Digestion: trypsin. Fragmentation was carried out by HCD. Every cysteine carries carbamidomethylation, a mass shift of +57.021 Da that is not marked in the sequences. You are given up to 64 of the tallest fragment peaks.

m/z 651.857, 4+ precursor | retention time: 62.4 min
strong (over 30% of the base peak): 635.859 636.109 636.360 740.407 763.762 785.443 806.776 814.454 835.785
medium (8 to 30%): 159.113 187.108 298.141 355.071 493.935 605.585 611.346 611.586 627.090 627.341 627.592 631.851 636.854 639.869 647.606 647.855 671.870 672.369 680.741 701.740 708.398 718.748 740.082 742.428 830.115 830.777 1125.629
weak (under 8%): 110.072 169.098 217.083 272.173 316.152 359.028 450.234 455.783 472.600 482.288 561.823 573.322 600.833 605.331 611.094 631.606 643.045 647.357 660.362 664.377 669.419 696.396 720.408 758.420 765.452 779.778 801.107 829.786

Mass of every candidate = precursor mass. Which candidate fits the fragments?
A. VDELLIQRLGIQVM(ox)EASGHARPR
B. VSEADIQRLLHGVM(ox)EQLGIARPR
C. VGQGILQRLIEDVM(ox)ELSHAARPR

Answer: B, VSEADIQRLLHGVM(ox)EQLGIARPR.

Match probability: 0.99
Matched peaks: {"272.173": "y2 +PR", "669.419": "y6", "455.783": "y8^2 +QL", "671.870": "y12^2", "493.935": "y13^3 +H", "701.740": "y18^3", "740.082": "y19^3 +D", "763.762": "y20^3 +A", "806.776": "y21^3 +E", "605.331": "y21^4", "835.785": "y22^3 +S", "627.090": "y22^4", "187.108": "b2 +VS", "316.152": "b3 +E", "450.234": "b8^2", "1125.629": "b10 +LL", "631.851": "b11^2 +H", "660.362": "b12^2 +G", "482.288": "y4-17", "639.869": "y12-64^2", "169.098": "b2-18", "298.141": "b3-18", "159.113": "a2", "635.859": "precursor-64^4", "647.357": "precursor-18^4", "647.606": "precursor-17^4", "217.083": "int SE", "110.072": "immonium H", "605.585": "y21^4 iso1", "627.341": "y22^4 iso1", "627.592": "y22^4 iso2", "636.109": "precursor-64^4 iso1", "636.360": "precursor-64^4 iso2", "647.855": "precursor-17^4 iso1", "672.369": "y12^2 iso1"}